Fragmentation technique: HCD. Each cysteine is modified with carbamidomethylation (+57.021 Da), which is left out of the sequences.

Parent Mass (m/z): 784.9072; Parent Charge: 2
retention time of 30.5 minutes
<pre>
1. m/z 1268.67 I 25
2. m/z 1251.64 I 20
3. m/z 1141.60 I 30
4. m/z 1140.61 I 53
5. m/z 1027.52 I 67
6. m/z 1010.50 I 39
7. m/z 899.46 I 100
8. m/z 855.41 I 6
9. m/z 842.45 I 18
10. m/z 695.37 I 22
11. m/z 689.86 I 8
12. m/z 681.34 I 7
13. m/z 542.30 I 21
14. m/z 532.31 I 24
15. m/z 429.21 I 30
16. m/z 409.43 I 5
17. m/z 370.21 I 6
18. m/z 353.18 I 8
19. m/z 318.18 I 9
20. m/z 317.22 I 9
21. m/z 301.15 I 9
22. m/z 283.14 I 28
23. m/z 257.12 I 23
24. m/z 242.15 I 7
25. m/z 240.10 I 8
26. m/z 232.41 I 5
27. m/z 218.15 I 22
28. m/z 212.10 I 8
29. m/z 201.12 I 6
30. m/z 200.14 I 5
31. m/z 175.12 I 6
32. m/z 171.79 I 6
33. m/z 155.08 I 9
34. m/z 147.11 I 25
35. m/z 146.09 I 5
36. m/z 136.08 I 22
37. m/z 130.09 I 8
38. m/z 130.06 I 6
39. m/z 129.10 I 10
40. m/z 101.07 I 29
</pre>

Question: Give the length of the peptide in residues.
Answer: Length: 14 residues.

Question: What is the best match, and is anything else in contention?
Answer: ATQQLQGFYSQVAK
Posterior probability: 99%

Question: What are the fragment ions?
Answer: immonium Q 101.07, y1-H2O+ 129.10, y1-NH3+ 130.09, immonium Y 136.08, y1+ 147.11, b2-H2O+ 155.08, y2-H2O+ 200.14, y2-NH3+ 201.12, y2+ 218.15, QL internal 242.15, QQ internal 257.12, b3-H2O+ 283.14, b3+ 301.15, y3+ 317.22, QQL internal 370.21, b4+ 429.21, y5+ 532.31, b5+ 542.30, y12-H2O++ 689.86, y6+ 695.37, y7+ 842.45, y8+ 899.46, y9-NH3+ 1010.50, y9+ 1027.52, y10+ 1140.61, y11-NH3+ 1251.64, y11+ 1268.67

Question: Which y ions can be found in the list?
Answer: y1, y2, y3, y5, y6, y7, y8, y9, y10 and y11.